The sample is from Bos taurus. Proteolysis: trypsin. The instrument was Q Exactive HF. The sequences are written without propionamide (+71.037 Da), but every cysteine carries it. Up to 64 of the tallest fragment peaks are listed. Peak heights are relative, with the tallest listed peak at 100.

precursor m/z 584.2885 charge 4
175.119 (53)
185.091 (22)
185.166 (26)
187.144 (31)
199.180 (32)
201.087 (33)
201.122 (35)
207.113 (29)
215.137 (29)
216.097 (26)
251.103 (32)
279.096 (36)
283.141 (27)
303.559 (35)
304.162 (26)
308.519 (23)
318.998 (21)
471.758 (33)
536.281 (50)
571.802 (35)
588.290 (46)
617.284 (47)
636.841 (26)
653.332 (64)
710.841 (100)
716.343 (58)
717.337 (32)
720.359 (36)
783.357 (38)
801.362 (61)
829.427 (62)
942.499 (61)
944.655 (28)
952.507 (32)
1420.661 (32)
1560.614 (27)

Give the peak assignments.
* 175.12 = y1 +R
* 304.16 = y2 +E
* 588.29 = y4 +HF
* 716.34 = y5 +Q
* 829.43 = y6 +L
* 942.50 = y7 +L
* 471.76 = y7^2
* 536.28 = y8^2 +E
* 571.80 = y9^2 +A
* 653.33 = y10^2 +Y
* 1420.66 = y11 +D
* 710.84 = y11^2
* 216.10 = b2 +SQ
* 617.28 = b6
* 801.36 = b8 +PS
* 783.36 = b8-H2O
* 185.09 = internal SP
* 201.09 = internal AE
* 201.12 = internal SI
* 251.10 = internal DY-CO
* 279.10 = internal DY

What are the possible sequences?
SQKADSPSIDYAELLQHFER (very strong, 99%)